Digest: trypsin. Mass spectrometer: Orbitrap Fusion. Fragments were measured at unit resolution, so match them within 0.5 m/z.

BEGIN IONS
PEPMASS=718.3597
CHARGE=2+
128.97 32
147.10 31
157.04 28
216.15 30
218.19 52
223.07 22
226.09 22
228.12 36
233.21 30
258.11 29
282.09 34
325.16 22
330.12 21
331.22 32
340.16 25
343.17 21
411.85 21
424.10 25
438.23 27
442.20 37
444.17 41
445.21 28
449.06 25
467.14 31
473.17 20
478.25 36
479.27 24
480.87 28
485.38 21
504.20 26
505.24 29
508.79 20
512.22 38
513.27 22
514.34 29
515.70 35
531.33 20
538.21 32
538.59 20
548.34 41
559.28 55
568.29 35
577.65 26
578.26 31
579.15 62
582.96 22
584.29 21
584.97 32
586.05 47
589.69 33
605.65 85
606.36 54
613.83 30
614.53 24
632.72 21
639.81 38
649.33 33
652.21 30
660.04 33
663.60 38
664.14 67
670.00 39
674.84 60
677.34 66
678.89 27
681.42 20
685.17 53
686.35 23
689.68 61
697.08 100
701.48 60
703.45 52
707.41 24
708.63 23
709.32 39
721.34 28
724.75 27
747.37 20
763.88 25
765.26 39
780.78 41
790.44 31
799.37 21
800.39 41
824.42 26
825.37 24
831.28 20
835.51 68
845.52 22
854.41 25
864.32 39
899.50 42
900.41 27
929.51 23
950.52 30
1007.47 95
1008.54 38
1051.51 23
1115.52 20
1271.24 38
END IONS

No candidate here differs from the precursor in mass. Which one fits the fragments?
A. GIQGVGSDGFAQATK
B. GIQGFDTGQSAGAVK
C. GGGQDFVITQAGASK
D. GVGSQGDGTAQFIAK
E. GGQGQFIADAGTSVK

D, i.e. GVGSQGDGTAQFIAK.

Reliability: 99%
Assigned peaks: 1007.47: y10, 835.51: y8, 677.34: y6, 606.36: y5, 218.19: y2, 709.32: precursor-H2O^2+, 1008.54: y10 isotope, 478.25: y4, 568.29: y11^2+, 331.22: y3, 147.10: y1, 950.52: y9, 157.04: b2, 504.20: y10^2+, 584.29: b7-NH3